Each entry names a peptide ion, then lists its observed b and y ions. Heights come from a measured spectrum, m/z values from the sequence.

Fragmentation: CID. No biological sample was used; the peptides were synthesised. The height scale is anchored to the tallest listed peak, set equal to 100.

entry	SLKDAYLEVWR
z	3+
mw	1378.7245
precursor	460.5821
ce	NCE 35
m/e|int (%)|annotation
589.31|100.0|y_4
396.22|82.0|b_7²⁺
678.35|67.0|b_6
590.31|53.0|y_9²⁺
361.20|48.0|y_2
351.70|44.0|y_5²⁺
510.27|36.0|b_9²⁺
791.43|23.0|b_7
175.12|22.0|y_1
201.12|17.0|b_2
295.16|13.0|y_4²⁺
702.39|12.0|y_5
920.47|12.0|b_8
230.64|7.0|y_3²⁺
339.68|7.0|b_6²⁺
329.22|6.0|b_3
515.28|5.0|b_5
433.23|3.0|y_6²⁺
444.25|3.0|b_4
603.31|3.0|b_10²⁺
258.14|2.0|b_5²⁺

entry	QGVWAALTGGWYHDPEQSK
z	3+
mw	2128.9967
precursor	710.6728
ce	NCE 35
m/e|int (%)|annotation
794.87|100.0|y_14²⁺
923.43|94.0|y_16²⁺
830.39|71.0|y_15²⁺
759.35|56.0|y_13²⁺
588.30|49.0|y_5
702.81|30.0|y_12²⁺
703.33|27.0|y_6
972.97|24.0|y_17²⁺
652.29|21.0|y_11²⁺
285.16|11.0|b_3
840.38|11.0|y_7
595.27|10.0|y_9²⁺
1001.48|8.0|y_18²⁺
420.70|7.0|y_7²⁺
502.23|6.0|y_8²⁺
623.78|5.0|y_10²⁺
992.45|4.0|b_18²⁺
1003.45|4.0|y_8
771.86|3.0|b_14²⁺
362.20|2.0|y_3
471.24|2.0|b_4
542.27|2.0|b_5
613.31|2.0|b_6
726.39|2.0|b_7
827.44|2.0|b_8
941.48|2.0|b_10
948.94|2.0|b_17²⁺
234.14|1.0|y_2
884.46|1.0|b_9

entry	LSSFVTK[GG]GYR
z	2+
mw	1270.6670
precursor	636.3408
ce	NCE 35
m/e|int (%)|annotation
738.39|100.0|y_5
536.28|67.0|y_8²⁺
395.20|56.0|y_3
579.80|52.0|y_9²⁺
837.46|49.0|y_6
877.48|28.0|b_7
984.53|18.0|y_7
492.77|14.0|y_7²⁺
1071.56|14.0|y_8
1097.56|13.0|b_9
338.18|12.0|y_2
534.29|12.0|b_5
419.23|9.0|y_6²⁺
934.50|8.0|b_8
435.22|6.0|b_4
201.12|4.0|b_2
369.70|3.0|y_5²⁺
288.16|2.0|b_3
1158.59|2.0|y_9

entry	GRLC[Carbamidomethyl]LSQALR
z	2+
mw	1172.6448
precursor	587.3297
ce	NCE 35
m/e|int (%)|annotation
999.54|100.0|b_9
687.41|80.0|y_6
960.53|76.0|y_8
574.33|73.0|y_5
847.45|70.0|y_7
886.46|63.0|b_8
815.42|34.0|b_7
487.24|29.0|b_4
175.12|26.0|y_1
359.24|14.0|y_3
214.13|12.0|b_2
600.33|11.0|b_5
443.73|10.0|b_8²⁺
558.82|10.0|y_9²⁺
288.20|8.0|y_2
327.21|8.0|b_3
480.77|5.0|y_8²⁺
408.21|4.0|b_7²⁺
287.67|3.0|y_5²⁺
424.23|3.0|y_7²⁺
344.18|2.0|b_6²⁺
500.27|2.0|b_9²⁺

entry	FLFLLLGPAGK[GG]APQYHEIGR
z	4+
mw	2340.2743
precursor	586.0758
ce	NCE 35
m/e|int (%)|annotation
694.38|100.0|y_18³⁺
532.27|30.0|y_14³⁺
607.66|20.0|y_16³⁺
645.36|17.0|y_17³⁺
569.97|13.0|y_15³⁺
513.27|11.0|y_13³⁺
261.16|8.0|b_2
797.91|6.0|y_14²⁺
521.31|4.0|b_4
747.48|4.0|b_6
769.40|4.0|y_13²⁺
408.23|3.0|b_3
854.45|3.0|y_15²⁺
910.99|3.0|y_16²⁺
457.24|2.0|y_11³⁺
500.25|2.0|y_8²⁺
634.40|2.0|b_5
685.35|2.0|y_11²⁺
732.08|2.0|y_19³⁺
535.77|1.0|y_9²⁺
804.50|1.0|b_7

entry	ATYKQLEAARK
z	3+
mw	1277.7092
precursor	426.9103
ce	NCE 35
m/e|int (%)|annotation
553.82|100.0|y_9²⁺
408.24|60.0|y_7²⁺
445.29|59.0|y_4
566.81|27.0|b_10²⁺
604.34|26.0|y_10²⁺
472.29|25.0|y_8²⁺
574.33|24.0|y_5
223.15|21.0|y_4²⁺
374.25|17.0|y_3
344.21|13.0|y_6²⁺
592.31|12.0|b_5
173.09|11.0|b_2
705.39|10.0|b_6
417.72|9.0|b_7²⁺
464.25|6.0|b_4
687.41|6.0|y_6
834.44|6.0|b_7
303.21|5.0|y_2
815.47|5.0|y_7
147.11|4.0|y_1
287.67|4.0|y_5²⁺
353.20|4.0|b_6²⁺
336.16|3.0|b_3
453.24|2.0|b_8²⁺
488.76|2.0|b_9²⁺
187.63|1.0|y_3²⁺

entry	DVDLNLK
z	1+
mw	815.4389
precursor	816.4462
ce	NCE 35
m/e|int (%)|annotation
670.34|100.0|b_6
487.32|90.0|y_4
701.42|71.0|y_6
557.26|53.0|b_5
330.13|43.0|b_3
374.24|39.0|y_3
602.35|32.0|y_5
443.21|26.0|b_4
260.20|6.0|y_2

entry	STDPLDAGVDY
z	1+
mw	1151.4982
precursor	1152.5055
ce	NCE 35
m/e|int (%)|annotation
856.40|100.0|b_9
849.40|38.0|y_8
971.43|38.0|b_10
700.31|37.0|b_7
757.34|17.0|b_8
629.28|14.0|b_6
964.43|7.0|y_9
639.26|5.0|y_6
524.24|3.0|y_5
514.25|2.0|b_5

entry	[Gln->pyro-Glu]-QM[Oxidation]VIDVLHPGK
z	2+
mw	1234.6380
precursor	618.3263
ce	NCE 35
m/e|int (%)|annotation
586.25|100.0|b_5
765.43|69.0|y_7
935.47|55.0|b_8
301.19|53.0|y_3
358.14|38.0|b_3
650.40|30.0|y_6
551.33|28.0|y_5
438.25|22.0|y_4
685.32|22.0|b_6
878.51|20.0|y_8
259.07|19.0|b_2
471.23|17.0|b_4
489.29|8.0|y_9²⁺
798.41|8.0|b_7
439.76|7.0|y_8²⁺
977.58|4.0|y_9
204.13|3.0|y_2
1089.54|2.0|b_10
545.27|1.0|b_10²⁺
562.81|1.0|y_10²⁺
1032.52|1.0|b_9

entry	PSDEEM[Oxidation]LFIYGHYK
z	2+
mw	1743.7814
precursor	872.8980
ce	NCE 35
m/e|int (%)|annotation
667.32|100.0|y_5
780.40|97.8|y_6
927.47|80.0|y_7
1040.56|46.7|y_8
504.26|44.4|y_4
818.32|37.8|b_7
1078.48|35.5|b_9
1187.59|33.3|y_9
824.37|31.1|y_13²⁺
799.85|28.9|b_13²⁺
965.39|26.7|b_8
1435.62|26.7|b_12
1316.63|24.4|y_10
1241.54|20.0|b_10
558.20|17.8|b_5
718.31|15.6|b_12²⁺
723.34|15.6|y_11²⁺
1445.68|13.3|y_11
429.16|11.1|b_4
705.24|11.1|b_6
1298.56|11.1|b_11
300.12|8.9|b_3
310.18|8.9|y_2
447.24|8.9|y_3
1560.70|6.7|y_12
1598.68|4.4|b_13
1647.74|2.2|y_13

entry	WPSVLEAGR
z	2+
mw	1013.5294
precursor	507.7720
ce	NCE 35
m/e|int (%)|annotation
731.40|100.0|y_7
644.37|83.3|y_6
545.30|78.3|y_5
828.46|76.7|y_8
414.73|73.3|y_8²⁺
303.18|46.7|y_3
432.22|38.3|y_4
284.14|31.7|b_2
232.14|11.7|y_2
371.17|10.0|b_3
470.24|8.3|b_4
583.32|6.7|b_5
712.37|5.0|b_6
175.12|3.3|y_1
783.40|3.3|b_7
273.16|1.7|y_5²⁺
840.43|1.7|b_8